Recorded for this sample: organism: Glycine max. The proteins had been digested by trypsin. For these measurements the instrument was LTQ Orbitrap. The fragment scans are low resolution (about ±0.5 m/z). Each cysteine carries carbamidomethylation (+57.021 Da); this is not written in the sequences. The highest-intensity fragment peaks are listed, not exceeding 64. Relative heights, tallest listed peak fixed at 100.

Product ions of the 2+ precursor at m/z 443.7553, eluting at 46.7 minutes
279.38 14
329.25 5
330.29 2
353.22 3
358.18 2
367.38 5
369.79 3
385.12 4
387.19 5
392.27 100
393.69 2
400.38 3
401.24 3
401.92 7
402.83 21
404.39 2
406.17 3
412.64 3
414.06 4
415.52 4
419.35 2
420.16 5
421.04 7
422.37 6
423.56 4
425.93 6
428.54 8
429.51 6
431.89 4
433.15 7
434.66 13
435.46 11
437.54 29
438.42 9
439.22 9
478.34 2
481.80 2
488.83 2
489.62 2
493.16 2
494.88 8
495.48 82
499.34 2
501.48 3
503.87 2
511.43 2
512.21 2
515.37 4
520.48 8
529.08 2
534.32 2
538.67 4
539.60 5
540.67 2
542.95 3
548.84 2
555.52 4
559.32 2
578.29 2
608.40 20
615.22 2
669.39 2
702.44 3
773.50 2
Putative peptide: LGPVQLPY [0.90]
PTMs: none
Calculated mass: 885.4960 Da
Precursor error: +0.0 ppm
Specificity: one end was not made by the enzyme
Stretches of unproven order: G2-V4, P7-Y8
Peaks accounted for: y2 (279.38), y3 (392.27), y4 (520.48), y7 (773.50), b4 (367.38), b5 (495.48), b6 (608.40), precursor-H2O++ (434.66)